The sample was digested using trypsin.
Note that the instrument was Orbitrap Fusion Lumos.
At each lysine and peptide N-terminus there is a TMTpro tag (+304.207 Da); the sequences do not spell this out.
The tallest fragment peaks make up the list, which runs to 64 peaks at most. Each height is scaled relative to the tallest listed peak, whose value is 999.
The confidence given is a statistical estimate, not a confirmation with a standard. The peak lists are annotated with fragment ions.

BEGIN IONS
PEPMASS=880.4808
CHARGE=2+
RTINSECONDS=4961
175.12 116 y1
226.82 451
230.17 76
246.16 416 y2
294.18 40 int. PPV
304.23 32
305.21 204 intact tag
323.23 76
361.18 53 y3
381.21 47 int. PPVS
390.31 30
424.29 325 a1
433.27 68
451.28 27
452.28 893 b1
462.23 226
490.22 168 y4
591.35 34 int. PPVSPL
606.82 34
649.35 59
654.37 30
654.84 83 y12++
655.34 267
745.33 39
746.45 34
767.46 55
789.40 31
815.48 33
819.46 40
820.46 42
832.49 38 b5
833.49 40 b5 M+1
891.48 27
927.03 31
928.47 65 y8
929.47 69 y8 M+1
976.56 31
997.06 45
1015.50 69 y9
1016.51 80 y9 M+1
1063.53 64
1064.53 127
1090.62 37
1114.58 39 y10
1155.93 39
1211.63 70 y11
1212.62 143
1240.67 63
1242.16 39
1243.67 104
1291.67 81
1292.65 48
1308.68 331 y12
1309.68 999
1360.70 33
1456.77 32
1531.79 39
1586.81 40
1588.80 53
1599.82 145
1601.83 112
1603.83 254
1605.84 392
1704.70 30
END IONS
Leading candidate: FPPVSPLLDEDAR [very strong]
Chemical formula: C74[13C]7H127N17[15N]2O24
Precursor mass error: -0.4 ppm
Matched intensity: 41%
Bonds covered: 9 of 12
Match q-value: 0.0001
Stretches of unproven order: P6-D9